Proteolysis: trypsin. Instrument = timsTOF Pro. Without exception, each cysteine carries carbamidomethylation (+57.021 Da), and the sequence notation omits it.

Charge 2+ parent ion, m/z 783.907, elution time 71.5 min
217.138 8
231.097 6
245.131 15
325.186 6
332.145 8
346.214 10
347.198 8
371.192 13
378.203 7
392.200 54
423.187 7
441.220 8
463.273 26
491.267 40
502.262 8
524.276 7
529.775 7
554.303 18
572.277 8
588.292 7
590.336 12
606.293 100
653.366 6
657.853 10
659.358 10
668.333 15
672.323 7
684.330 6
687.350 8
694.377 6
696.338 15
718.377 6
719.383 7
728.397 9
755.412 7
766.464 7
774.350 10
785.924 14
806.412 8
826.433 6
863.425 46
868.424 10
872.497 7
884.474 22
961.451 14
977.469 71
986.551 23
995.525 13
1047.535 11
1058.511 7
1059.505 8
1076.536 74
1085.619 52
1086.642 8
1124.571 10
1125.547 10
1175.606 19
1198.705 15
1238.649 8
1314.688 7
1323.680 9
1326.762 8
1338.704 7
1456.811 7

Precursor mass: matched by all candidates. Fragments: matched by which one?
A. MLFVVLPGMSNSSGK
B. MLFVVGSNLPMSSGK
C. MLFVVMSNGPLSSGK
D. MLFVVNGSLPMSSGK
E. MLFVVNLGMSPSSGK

D = MLFVVNGSLPMSSGK. Tally of matched b and y ions: 9 for A, 11 for B, 9 for C, 13 for D and 10 for E.

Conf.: 99%
Identified fragments: a2 (217.138) | b2 (245.131) | int FVV (346.214) | y4 (378.203) | b3 (392.200) | a4 (463.273) | b4 (491.267) | y11-H2O++ (529.775) | b5 (590.336) | y6 (606.293) | b6-NH3 (687.350) | y14++ (718.377) | y7 (719.383) | y8 (806.412) | y9 (863.425) | y10 (977.469) | y11-NH3 (1059.505) | y11 (1076.536) | y12 (1175.606)